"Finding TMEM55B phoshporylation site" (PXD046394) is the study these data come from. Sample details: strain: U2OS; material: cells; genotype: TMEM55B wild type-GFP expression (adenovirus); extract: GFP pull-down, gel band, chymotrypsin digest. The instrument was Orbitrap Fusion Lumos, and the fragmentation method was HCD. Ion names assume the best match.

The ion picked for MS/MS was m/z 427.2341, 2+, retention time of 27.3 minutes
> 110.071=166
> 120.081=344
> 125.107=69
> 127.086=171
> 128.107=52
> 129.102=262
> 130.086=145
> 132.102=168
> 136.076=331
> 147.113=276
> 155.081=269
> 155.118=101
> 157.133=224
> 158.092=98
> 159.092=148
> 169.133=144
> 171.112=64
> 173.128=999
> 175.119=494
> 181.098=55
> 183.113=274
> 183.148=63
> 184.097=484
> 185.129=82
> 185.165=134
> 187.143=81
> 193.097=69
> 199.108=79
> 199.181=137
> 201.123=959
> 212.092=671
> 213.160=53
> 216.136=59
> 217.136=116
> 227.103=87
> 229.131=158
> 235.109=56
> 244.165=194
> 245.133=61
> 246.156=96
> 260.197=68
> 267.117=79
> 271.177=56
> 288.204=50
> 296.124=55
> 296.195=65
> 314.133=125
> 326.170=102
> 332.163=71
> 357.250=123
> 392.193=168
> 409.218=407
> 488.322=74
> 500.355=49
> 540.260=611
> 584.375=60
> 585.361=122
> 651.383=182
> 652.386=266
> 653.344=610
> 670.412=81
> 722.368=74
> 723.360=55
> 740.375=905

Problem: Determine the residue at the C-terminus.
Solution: R, that is, arginine.

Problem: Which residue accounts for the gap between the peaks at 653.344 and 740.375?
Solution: Observed difference: 87.031. Matching residue: serine (S). Residue mass: 87.032.

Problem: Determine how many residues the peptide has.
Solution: It contains 7 residues.

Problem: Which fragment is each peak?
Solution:
Imm-Y: 136.076
y1-NH3: 158.092
a2: 173.128
y1: 175.119
b2-H2O: 183.113
b2: 201.123
int. LM-CO: 217.136
y2-NH3: 229.131
int. YA: 235.109
int. LM: 245.133
y2: 246.156
b3-H2O: 296.195
int. SLM: 332.163
y3-NH3: 392.193
y3: 409.218
y4: 540.260
y5: 653.344
y6-H2O: 722.368
y6: 740.375

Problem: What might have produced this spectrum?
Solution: LSLMYAR [0.99]